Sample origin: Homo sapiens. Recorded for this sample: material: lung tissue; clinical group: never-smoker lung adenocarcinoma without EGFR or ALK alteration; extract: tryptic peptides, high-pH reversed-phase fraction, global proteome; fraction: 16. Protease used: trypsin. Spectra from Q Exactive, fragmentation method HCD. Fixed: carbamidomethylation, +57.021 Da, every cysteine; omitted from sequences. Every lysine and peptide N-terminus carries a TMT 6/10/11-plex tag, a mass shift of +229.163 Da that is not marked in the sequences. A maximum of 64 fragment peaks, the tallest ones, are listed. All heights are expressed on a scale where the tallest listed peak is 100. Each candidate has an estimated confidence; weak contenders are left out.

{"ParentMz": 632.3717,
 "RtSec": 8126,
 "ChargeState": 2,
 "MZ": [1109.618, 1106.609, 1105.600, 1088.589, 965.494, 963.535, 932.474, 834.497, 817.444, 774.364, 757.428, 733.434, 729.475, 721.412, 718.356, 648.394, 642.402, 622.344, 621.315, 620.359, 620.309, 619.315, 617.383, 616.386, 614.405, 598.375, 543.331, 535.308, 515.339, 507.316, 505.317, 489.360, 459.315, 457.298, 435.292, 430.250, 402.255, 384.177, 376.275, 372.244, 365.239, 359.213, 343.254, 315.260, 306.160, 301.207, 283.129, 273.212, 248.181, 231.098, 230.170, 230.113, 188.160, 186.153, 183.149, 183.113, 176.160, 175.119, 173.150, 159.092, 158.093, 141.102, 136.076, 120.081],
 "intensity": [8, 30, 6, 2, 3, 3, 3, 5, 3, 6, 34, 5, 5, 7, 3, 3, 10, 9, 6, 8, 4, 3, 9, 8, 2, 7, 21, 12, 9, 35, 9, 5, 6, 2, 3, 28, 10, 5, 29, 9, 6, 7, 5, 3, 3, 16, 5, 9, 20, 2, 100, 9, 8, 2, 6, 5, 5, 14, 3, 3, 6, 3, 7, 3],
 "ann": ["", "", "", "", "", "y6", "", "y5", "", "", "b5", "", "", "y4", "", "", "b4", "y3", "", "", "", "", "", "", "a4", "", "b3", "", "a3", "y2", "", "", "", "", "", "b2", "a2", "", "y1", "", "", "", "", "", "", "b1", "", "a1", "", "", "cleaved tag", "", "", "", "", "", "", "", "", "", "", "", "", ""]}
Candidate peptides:
1) AQ(deam)LVDMK, 0.99
Modifications: deamidation on Q2
Formula: C50[13C]8H100N10[15N]2O16S
Monoisotopic mass: 1262.7310 Da
Precursor mass error: -1.7 ppm
Intensity explained: 53%
Bond coverage: 6 of 6
Protein match: Fibrinogen alpha chain (FGA, P02671)
Protein positions: 161-167
Order taken from the database: none